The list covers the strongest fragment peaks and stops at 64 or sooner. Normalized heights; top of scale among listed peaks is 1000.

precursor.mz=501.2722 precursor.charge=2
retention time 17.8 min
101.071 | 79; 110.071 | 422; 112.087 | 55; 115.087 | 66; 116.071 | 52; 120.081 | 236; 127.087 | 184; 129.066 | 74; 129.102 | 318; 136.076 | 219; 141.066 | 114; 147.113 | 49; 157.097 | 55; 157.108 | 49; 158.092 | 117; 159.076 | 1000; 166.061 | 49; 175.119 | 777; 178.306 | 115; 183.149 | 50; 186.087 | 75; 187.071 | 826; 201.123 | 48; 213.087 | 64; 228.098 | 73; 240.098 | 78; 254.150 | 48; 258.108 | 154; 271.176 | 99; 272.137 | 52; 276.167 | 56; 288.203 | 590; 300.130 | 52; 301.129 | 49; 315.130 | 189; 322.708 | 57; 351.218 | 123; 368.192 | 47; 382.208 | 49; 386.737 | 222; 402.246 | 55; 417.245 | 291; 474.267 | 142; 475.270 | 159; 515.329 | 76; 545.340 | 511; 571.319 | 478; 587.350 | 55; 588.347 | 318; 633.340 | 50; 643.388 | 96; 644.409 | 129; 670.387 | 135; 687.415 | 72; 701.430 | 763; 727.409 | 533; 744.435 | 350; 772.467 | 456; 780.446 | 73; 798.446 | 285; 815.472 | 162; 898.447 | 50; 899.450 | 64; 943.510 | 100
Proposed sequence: DAAGVK(+43.01)EIR
Confidence in the match: very likely
Other candidates: nothing close
Mods: carbamylation on K6 | Molecular formula: C41H72N14O15 | Monoisotopic mass: 1000.5302 Da | Precursor mass error: -0.3 ppm | Explained intensity: 57% | Bonds covered: 7 of 8 | Measured neutral mass: 1000.530 Da | Stretches of unproven order: D1-A2
Fragment assignments:
159.076,a2
187.071,b2
175.119,y1
288.203,y2
727.409,y6-NH3
571.319,y4-NH3
744.435,y6
129.102,int GV-CO
588.347,y4
417.245,y3
798.446,y7-NH3
315.130,b4
815.472,y7
258.108,b3
670.387,y5-NH3
158.092,y1-NH3
271.176,y2-NH3
101.071,int AG-CO
240.098,b3-H2O
129.066,int AG
687.415,y5
112.087,imm R-NH3
157.097,int GV
157.108,y1-H2O

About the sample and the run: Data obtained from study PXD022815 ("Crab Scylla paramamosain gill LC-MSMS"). organism=Scylla paramamosain. Proteolysis: trypsin. How were the spectra acquired? On Orbitrap Fusion Lumos, using HCD.